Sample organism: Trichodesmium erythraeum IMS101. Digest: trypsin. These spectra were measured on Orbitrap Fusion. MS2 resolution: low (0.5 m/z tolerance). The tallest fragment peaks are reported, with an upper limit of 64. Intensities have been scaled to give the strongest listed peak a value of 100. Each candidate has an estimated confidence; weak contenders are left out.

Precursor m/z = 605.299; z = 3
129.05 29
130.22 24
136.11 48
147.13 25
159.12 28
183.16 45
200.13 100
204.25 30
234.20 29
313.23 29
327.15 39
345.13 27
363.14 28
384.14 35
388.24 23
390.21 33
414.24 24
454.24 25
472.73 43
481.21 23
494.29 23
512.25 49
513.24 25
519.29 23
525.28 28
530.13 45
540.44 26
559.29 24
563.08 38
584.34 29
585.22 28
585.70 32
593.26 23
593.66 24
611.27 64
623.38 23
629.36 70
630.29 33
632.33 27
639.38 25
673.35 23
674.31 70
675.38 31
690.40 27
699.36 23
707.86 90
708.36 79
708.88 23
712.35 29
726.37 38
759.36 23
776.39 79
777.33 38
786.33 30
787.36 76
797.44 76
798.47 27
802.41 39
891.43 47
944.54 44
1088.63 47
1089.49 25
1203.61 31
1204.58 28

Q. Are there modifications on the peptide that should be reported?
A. None to report.

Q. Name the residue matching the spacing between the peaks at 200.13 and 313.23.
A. With a residue mass of 113.08, leucine or isoleucine (L/I) matches the gap of 113.10.

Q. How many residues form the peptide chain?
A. Residue count: 18.

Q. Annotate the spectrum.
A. 147.13 [y1]; 159.12 [y3²⁺]; 388.24 [y4]; 525.28 [y5]; 639.38 [y6]; 797.44 [y8]; 944.54 [y9]; 472.73 [y9²⁺]; 1088.63 [y11]; 1203.61 [y12]; 707.86 [y14²⁺]; 200.13 [b2]; 313.23 [b3]; 611.27 [b6]; 129.05 [y1-H2O]; 593.26 [b6-H2O or y12-H2O²⁺]; 726.37 [y7 or b7]; 798.47 [y8 13C]; 1089.49 [y11 13C]; 1204.58 [y12 13C]

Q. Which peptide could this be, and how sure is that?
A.
1. AQLSPNDGSFASNHAAVK (0.99)

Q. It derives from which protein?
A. Glycosyl hydrolase-like 10 domain-containing protein (Tery_2822, Q110S6), residues 174 to 191.

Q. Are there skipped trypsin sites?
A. Count: 0.